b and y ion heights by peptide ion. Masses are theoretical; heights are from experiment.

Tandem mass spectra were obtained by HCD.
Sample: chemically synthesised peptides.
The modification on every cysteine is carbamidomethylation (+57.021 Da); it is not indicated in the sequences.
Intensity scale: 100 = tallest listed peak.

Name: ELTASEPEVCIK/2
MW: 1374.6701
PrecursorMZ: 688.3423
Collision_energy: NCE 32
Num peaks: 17
147.113 6 y1+
243.134 24 b2+
260.197 3 y2+
344.182 10 b3+
373.199 12 y6++
415.219 2 b4+
420.228 26 y3+
502.251 2 b5+
519.296 14 y4+
567.279 1 y10++
648.339 3 y5+
728.346 1 b7+
745.391 100 y6+
874.434 14 y7+
961.466 46 y8+
1032.503 21 y9+
1133.551 24 y10+

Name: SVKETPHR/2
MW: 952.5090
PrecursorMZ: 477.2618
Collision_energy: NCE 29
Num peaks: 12
175.119 27 y1+
187.108 15 b2+
312.178 2 y2+
384.212 100 y6++
409.231 33 y3+
433.746 9 y7++
444.245 12 b4+
510.278 49 y4+
545.293 4 b5+
639.321 86 y5+
767.416 79 y6+
779.405 2 b7+

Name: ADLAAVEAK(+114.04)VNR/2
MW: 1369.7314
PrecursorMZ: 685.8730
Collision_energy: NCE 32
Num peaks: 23
175.119 7 y1+
187.071 7 b2+
289.162 10 y2+
300.155 59 b3+
371.193 38 b4+
388.230 12 y3+
415.728 2 y6++
442.230 27 b5+
465.262 5 y7++
500.780 3 y8++
536.299 3 y9++
541.298 5 b6+
592.841 2 y10++
630.368 19 y4+
670.341 2 b7+
701.405 48 y5+
741.378 1 b8+
830.448 100 y6+
929.516 81 y7+
983.516 4 b9+
1000.553 84 y8+
1071.591 36 y9+
1184.675 3 y10+

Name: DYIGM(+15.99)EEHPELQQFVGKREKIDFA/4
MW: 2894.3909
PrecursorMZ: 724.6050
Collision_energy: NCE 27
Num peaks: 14
237.123 3 y2+
279.098 42 b2+
392.182 5 b3+
635.679 3 y16+++
681.365 2 y17+++
719.396 3 y12++
767.394 3 y19+++
816.406 10 y20+++
835.413 100 y21+++
839.967 1 y14++
873.107 55 y22+++
953.015 11 y16++
1021.545 3 y17++
1086.066 1 y18++

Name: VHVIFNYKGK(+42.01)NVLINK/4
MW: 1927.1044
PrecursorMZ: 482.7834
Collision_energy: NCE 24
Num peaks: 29
147.113 15 y1+
237.135 26 b2+
244.166 6 y4++
261.156 34 y2+
293.700 2 y5++
336.203 21 b3+
355.703 3 b6++
374.240 72 y3+
410.233 2 b10+++
437.235 2 b7++
448.247 15 b11+++
449.287 21 b4+
481.270 16 b12+++
487.324 100 y4+
528.332 6 y9++
529.793 2 b9++
586.392 6 y5+
596.355 16 b5+
609.864 56 y10++
610.353 20 y15+++
614.846 19 b10++
666.885 12 y11++
671.867 59 b11++
700.435 2 y6+
710.398 11 b6+
721.401 25 b12++
740.420 7 y12++
873.462 6 b7+
927.562 2 y8+

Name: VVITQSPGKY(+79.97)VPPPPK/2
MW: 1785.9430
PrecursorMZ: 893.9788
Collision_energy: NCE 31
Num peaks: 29
147.113 3 y1+
199.144 27 b2+
244.166 12 y2+
312.228 12 b3+
341.218 64 y3+
413.276 9 b4+
438.271 50 y4+
535.324 100 y5+
541.334 5 b5+
577.286 13 b10++
580.299 16 y10++
623.815 11 y11++
626.820 1 b11++
628.366 8 b6+
634.392 3 y6+
675.347 3 b12++
738.368 33 y13++
794.910 21 y14++
844.445 5 y15++
877.422 2 y7+
1005.517 1 y8+
1062.538 12 y9+
1153.565 16 b10+
1159.591 48 y10+
1246.623 18 y11+
1252.634 43 b11+
1349.687 9 b12+
1446.739 3 b13+
1475.729 7 y13+

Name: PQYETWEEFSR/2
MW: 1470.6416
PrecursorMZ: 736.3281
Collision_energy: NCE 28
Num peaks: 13
175.119 3 y1+
226.119 61 b2+
262.151 2 y2+
389.182 12 b3+
409.219 4 y3+
518.225 6 b4+
538.262 10 y4+
667.305 13 y5+
853.384 18 y6+
954.432 31 y7+
1083.474 30 y8+
1246.537 100 y9+
1374.596 9 y10+

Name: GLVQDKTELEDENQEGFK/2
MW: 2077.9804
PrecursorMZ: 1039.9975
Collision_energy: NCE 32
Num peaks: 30
147.113 27 y1+
171.113 36 b2+
270.181 64 b3+
294.181 18 y2+
351.203 91 y3+
398.240 18 b4+
480.245 45 y4+
513.267 36 b5+
608.304 18 y5+
641.362 18 b6+
722.347 45 y6+
742.409 45 b7+
783.868 55 y13++
800.378 9 b14++
841.381 27 y14++
851.389 64 y7+
871.452 45 b8+
905.411 45 y15++
954.945 64 y16++
966.416 73 y8+
984.536 45 b9+
1095.459 73 y9+
1113.579 18 b10+
1208.543 73 y10+
1228.606 18 b11+
1337.586 64 y11+
1357.648 18 b12+
1438.633 100 y12+
1566.728 18 y13+
1681.755 9 y14+

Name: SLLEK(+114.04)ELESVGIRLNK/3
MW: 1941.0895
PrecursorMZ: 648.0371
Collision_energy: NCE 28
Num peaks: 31
147.113 3 y1+
201.123 42 b2+
261.156 2 y2+
314.207 11 b3+
350.727 3 y6++
374.240 1 y3+
400.261 3 y7++
443.250 4 b4+
443.777 9 y8++
508.298 6 y9++
528.782 1 b8++
530.341 3 y4+
564.840 7 y10++
572.298 1 b9++
629.362 26 y11++
643.425 3 y5+
685.388 4 b5+
700.446 24 y6+
750.431 36 y12++
799.515 4 y7+
814.952 63 y13++
841.478 1 b14++
871.494 100 y14++
886.547 10 y8+
898.499 2 b15++
927.515 2 b7+
1015.589 4 y9+
1056.557 3 b8+
1128.674 2 y10+
1143.589 3 b9+
1257.716 2 y11+

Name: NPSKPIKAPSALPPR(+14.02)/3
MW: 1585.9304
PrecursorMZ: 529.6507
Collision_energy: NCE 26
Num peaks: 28
189.135 7 y1+
192.124 2 y3++
212.103 20 b2+
248.666 2 y4++
286.187 5 y2+
299.135 6 b3+
376.227 100 y7++
383.240 77 y3+
411.745 24 y8++
418.753 19 b8++
427.230 17 b4+
467.279 7 b9++
475.793 7 y9++
496.324 24 y4+
510.795 2 b10++
546.314 9 b11++
567.361 26 y5+
580.861 92 y11++
602.856 19 b12++
637.367 2 b6+
644.909 19 y12++
654.393 26 y6+
688.425 23 y13++
736.951 3 y14++
751.446 58 y7+
765.462 11 b7+
822.483 13 y8+
836.499 30 b8+